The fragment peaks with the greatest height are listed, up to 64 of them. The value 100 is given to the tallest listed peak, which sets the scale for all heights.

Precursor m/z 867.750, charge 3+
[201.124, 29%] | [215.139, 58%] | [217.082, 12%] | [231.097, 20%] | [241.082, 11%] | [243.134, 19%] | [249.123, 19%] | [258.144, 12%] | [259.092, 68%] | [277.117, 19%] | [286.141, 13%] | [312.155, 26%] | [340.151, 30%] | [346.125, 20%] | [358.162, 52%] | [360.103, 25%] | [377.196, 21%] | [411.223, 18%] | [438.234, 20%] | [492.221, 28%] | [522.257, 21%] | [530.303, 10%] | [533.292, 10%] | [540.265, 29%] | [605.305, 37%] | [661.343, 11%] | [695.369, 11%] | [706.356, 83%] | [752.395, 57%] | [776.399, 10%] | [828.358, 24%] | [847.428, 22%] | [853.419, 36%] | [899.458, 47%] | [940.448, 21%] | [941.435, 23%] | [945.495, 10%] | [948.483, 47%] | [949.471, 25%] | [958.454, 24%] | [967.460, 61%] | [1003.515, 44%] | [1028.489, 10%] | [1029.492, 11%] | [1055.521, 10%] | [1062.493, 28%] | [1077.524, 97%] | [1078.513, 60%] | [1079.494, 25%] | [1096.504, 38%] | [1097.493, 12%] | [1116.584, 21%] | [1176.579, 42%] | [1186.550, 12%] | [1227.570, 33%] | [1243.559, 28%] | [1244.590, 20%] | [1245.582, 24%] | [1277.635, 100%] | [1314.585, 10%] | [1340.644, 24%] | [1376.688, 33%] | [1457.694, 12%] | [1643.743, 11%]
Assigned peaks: 215.139: a2; 243.134: b2; 377.196: y3; 492.221: y4; 605.305: y5; 706.356: y6; 828.358: b7-NH3; 853.419: y7; 940.448: b8-H2O; 941.435: b8-NH3; 949.471: y8-H2O; 958.454: b8; 967.460: y8; 1055.521: b17^2; 1078.513: y9-H2O; 1079.494: y9-NH3; 1096.504: y9; 1227.570: b10-H2O; 1243.559: y10; 1245.582: b10; 1340.644: b11-H2O; 1457.694: y12
First choice: EIYTSNHIWTLFENFTLDMAR
Est. probability: 0.99
Elemental formula: C119H173N29O35S | Calculated monoisotopic mass: 2600.2370 Da | Intensity explained: 39% | Cleavages seen: 12 of 20 | From protein: Inositol 1,4,5-trisphosphate-gated calcium channel ITPR3 (ITPR3, Q14573)

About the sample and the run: The biological source of the sample is Homo sapiens. The sample: strain: OVISE; material: cultured cells; genotype: ARID1A mutant with tet-inducible wild-type ARID1A; treatment: doxycycline (ARID1A induction); dose: 1 µg/ml; time: 96 h; medium: RPMI 1640 with 10% fetal calf serum. The digest was prepared with trypsin. Acquired with HCD fragmentation.